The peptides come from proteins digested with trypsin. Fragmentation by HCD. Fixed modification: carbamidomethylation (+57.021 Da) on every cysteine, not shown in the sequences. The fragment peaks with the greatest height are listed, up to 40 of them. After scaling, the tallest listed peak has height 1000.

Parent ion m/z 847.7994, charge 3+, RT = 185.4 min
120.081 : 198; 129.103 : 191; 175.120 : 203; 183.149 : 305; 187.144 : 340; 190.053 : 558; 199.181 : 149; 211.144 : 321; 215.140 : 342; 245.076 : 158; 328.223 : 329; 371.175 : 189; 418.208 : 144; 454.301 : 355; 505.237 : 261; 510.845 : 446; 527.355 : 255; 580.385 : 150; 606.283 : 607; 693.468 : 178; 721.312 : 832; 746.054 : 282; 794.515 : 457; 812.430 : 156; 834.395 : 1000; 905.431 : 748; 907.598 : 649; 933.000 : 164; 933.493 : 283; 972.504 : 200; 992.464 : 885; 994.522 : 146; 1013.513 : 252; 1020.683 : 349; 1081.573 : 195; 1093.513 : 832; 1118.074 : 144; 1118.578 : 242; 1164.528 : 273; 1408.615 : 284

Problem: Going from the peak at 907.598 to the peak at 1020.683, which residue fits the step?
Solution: The distance between the peaks is 113.085, which fits the residue mass of leucine or isoleucine (L/I), 113.084.

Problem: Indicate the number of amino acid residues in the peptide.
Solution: It contains 24 residues.

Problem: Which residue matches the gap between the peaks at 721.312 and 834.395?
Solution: For a gap of 113.083, the match is leucine or isoleucine (L/I), with residue mass 113.084.

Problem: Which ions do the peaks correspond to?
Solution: y1 +R (175.120); y3 +NE (418.208); y4 +S (505.237); y5 +T (606.283); y6 +D (721.312); y7 +L (834.395); y8 +A (905.431); y9 +S (992.464); y10 +T (1093.513); y13 +DEA (1408.615); b2 +TI (215.140); b3 +L (328.223); b5 +KA (527.355); b8 +PGI (794.515); b9 +I (907.598); b9 2+ (454.301); b10 +L (1020.683); b10 2+ (510.845); a2 (187.144); DE internal (245.076)

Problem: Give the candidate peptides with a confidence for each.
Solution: TILKAPGIILLDEATSALDTSNER (prob. 0.99)

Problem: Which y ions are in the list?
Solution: y1, y3, y4, y5, y6, y7, y8, y9, y10 and y13.

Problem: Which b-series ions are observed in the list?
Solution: b2, b3, b5, b8, b9 and b10.

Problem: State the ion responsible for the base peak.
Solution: The peak at m/z 834.395 is the ion y7, which here means the last 7 residues (LDTSNER), charge 1+.